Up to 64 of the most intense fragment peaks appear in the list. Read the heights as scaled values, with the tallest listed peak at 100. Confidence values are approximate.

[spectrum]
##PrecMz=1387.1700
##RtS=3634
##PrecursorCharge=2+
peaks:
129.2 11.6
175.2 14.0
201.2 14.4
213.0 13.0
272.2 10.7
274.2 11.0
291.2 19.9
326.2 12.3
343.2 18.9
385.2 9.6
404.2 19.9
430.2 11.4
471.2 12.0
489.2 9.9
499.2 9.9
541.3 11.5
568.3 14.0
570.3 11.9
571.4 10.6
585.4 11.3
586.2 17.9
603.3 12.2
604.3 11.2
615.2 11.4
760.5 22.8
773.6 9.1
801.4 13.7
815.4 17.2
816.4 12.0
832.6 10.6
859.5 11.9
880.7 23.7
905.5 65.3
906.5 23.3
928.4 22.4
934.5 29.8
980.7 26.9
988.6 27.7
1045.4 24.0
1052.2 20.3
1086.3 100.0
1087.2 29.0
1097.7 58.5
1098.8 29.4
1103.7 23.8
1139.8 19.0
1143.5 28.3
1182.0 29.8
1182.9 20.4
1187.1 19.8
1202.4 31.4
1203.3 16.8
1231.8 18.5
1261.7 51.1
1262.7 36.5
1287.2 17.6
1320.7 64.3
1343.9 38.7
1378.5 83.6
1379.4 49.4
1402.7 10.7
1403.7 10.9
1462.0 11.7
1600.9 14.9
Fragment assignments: y1-H2O (129.2), b2 (201.2), y3-NH3 (274.2), y3 (291.2), b4-NH3 (385.2), y4 (404.2), b5-H2O (471.2), b5 (489.2), b6-H2O (585.4), b6-NH3 (586.2), b6 (603.3), y7 (760.5), b8 (815.4), y8 (859.5), b9 (928.4), y9 (988.6), y21^2 (1086.3), y10 (1103.7), y25^2 (1287.2), y26^2 (1343.9), prec-H2O^2 (1378.5), y13 (1402.7), y13 M+1 (1403.7), y15 (1600.9)
Plausible peptides:
* SLSNSNPDISGTPTSPDDEVRSIIGSK - fairly confident
Formula: C114H189N33O47 | Precursor error: -5.7 ppm | Share of listed intensity explained: 37% | Protein match: Dedicator of cytokinesis protein 7 (Dock7, Q8R1A4) | Residues: 896-922 | Organism: Mus musculus | Measured neutral mass: 2772.325 Da

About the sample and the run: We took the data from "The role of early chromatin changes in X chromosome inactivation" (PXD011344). The sample analysed here came from Mus musculus. Experimental condition: strain: TX1072 female embryonic stem cell line or derived clone; material: embryonic stem cell nuclear extract; extract: anti-FLAG immunoprecipitation, on-bead digest. The peptides result from digestion with trypsin. Spectra were acquired by HCD fragmentation; the instrument was Orbitrap Fusion. Fragment tolerance: 0.5 m/z.